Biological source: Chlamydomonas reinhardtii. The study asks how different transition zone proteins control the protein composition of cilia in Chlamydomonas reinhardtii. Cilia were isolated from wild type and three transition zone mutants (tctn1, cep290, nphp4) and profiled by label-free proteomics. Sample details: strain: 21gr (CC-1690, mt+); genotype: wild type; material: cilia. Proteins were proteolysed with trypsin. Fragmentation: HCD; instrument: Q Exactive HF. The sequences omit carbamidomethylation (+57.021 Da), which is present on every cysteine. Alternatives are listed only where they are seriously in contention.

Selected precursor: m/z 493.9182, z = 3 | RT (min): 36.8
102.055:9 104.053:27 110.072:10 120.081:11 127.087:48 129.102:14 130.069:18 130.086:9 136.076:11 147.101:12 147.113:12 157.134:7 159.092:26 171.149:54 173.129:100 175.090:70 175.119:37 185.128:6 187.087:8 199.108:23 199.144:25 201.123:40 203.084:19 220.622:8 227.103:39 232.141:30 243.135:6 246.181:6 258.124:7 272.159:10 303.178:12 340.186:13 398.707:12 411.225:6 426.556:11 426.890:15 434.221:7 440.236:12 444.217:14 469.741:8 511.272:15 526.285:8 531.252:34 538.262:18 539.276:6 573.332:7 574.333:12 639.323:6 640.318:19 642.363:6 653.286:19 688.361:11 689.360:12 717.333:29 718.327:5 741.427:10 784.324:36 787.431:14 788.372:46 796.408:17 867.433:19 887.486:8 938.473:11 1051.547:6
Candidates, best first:
#1 MAPELAAGVEAHQR, secure
Mods: none | Molecular formula: C62H102N20O20S | Calculated mass: 1478.7300 Da | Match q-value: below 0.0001 | Protein: PF6 protein (CHLRE_10g434400v5, Q9ATK5) | Taxon: Chlamydomonas reinhardtii | Measured neutral mass: 1478.733 Da | Residues whose order the peaks leave open: M1-A2, P3-E4, G8-V9
Peak annotations: 102.055 -> immonium E; 104.053 -> immonium M; 110.072 -> immonium H; 175.090 -> a2; 175.119 -> y1; 203.084 -> b2; 220.622 -> y3^2+; 303.178 -> y2; 340.186 -> PEL internal; 398.707 -> y7^2+; 411.225 -> APEL internal; 426.556 -> y12^3+; 426.890 -> y12^3+ iso1; 434.221 -> y8^2+; 440.236 -> y3; 469.741 -> y9^2+; 511.272 -> y4; 526.285 -> y10^2+; 639.323 -> y12^2+; 640.318 -> y5; 796.408 -> y7; 867.433 -> y8; 938.473 -> y9; 1051.547 -> y10
Likely interfering peptide: SIAWSPDGR/2 at m/z 494.75, with 201.123 -> b2; 232.141 -> y2; 272.159 -> b3; 444.217 -> y4; 531.252 -> y5; 717.333 -> y6; 788.372 -> y7